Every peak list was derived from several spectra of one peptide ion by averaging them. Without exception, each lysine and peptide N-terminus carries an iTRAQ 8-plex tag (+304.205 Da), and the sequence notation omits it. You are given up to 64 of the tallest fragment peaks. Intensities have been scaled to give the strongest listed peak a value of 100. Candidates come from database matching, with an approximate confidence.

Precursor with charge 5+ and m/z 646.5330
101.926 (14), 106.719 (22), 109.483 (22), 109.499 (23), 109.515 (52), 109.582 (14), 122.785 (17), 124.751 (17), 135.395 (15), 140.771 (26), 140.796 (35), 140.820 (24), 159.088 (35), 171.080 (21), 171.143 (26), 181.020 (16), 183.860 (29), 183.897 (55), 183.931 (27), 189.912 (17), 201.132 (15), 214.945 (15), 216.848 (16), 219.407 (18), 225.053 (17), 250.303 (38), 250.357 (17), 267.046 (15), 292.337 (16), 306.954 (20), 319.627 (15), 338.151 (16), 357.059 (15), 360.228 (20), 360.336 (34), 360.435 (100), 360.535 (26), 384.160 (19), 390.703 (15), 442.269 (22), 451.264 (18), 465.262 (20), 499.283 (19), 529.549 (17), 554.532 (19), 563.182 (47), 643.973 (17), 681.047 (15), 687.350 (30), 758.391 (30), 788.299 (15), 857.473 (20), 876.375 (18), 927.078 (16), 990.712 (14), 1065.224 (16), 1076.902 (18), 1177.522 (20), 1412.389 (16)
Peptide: AASAAGTIM[Oxidation]TLSSWATSSVEEVASTGPGIR [low]; else AASAAGTIMTLSSW[Oxidation]ATSSVEEVASTGPGIR [very low]
These differ only in where the modification sits.
Annotation, taking the likeliest candidate: 758.391: y8; 442.269: y4; 857.473: y9; 499.283: y5

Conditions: Organism of origin: Arabidopsis thaliana. The peptide ions were fragmented by HCD.